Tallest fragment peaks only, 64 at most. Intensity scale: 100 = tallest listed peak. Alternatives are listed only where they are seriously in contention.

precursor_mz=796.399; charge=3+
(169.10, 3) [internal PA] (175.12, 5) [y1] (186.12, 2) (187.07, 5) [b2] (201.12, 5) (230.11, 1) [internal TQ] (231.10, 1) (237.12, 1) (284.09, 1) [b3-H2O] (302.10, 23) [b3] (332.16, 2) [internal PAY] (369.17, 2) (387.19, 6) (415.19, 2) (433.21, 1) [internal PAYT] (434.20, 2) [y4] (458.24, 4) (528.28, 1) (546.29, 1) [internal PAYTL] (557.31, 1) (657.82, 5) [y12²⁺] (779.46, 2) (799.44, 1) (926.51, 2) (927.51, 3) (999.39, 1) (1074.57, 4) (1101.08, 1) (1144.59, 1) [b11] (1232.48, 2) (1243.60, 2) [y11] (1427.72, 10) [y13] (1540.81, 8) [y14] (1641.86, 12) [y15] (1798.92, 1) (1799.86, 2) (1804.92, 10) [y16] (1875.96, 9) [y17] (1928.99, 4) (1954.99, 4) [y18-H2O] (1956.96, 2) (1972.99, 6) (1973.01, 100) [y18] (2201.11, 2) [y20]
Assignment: GEDIPAYTLIATQTPRPESGDR [near certain]
Modifications: none | Formula: C102H163N29O37 | Calculated monoisotopic mass: 2386.1765 Da | Explained intensity: 79% | Backbone bonds with an ion: 12 of 21 | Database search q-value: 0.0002 | Taxon: Verticillium dahliae | Specificity: one end was not made by the enzyme

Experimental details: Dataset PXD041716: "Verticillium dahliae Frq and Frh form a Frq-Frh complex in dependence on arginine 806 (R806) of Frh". Species: Verticillium dahliae JR2. Recorded for this sample: strain: JR2; material: mycelium; medium: simulated xylem medium; time: 2 days; extract: GFP pull-down eluate. Proteins were subjected to digestion with trypsin. Acquisition was done on Q Exactive HF. Fragments with a clear isotope pattern were recalculated as singly charged ions.